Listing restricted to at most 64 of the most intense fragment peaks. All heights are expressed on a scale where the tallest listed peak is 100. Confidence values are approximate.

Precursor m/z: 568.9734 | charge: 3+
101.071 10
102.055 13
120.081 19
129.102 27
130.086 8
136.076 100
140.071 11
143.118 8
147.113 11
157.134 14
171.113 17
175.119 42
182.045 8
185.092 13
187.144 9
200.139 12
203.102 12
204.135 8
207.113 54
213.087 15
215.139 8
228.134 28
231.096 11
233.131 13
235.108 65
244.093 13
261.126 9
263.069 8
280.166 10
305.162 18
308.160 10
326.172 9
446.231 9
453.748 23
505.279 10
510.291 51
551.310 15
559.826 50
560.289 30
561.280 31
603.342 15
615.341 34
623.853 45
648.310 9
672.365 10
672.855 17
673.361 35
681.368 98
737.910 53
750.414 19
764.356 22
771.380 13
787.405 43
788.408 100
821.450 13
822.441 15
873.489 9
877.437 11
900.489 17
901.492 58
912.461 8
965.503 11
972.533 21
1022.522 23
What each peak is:
y1 175.119
y7^2 453.748
y8^2 510.291
y9^2 559.826
y10^2 623.853
y11^2 681.368
y12^2 737.910
b2 231.096
y9-NH3^2 551.310
y10-NH3^2 615.341
y11-H2O^2 672.365
y11-NH3^2 672.855
b2-H2O 213.087
b3-H2O 326.172
a1 102.055
a2 203.102
Imm-Q 101.071
Imm-F 120.081
Interpretation: ETIDQVIAFNDKRR (99%)
Theoretical neutral mass: 1703.8955 Da; Bond coverage: 7 of 13; Measured neutral mass: 1703.898 Da; Order taken from the database: E1-T2, A8-R13
Another precursor seems to contribute: LGGSAFAQSLGK, charge 2, m/z 568.31; its peaks: y1 147.113, b2 171.113, y2 204.135, b3 228.134, y6 603.342, y7 750.414, y8 821.450, y10 965.503, y11 1022.522

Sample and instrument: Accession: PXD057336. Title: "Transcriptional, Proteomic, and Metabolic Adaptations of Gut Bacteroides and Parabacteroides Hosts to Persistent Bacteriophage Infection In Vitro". Proteolysis was carried out with trypsin. Acquired on Orbitrap Exploris 480 with HCD.